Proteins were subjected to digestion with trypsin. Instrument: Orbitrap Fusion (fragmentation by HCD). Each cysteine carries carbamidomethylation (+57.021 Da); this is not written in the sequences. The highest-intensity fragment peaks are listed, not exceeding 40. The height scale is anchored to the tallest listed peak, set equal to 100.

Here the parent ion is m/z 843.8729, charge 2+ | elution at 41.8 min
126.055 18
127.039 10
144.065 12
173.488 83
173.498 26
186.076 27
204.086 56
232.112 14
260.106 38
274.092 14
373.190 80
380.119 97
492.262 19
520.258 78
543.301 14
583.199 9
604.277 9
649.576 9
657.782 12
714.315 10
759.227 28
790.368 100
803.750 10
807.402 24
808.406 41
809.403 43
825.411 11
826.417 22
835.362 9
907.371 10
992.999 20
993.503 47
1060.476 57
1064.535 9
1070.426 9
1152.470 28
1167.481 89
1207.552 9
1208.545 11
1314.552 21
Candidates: unassigned
Observed mass: 1685.731 Da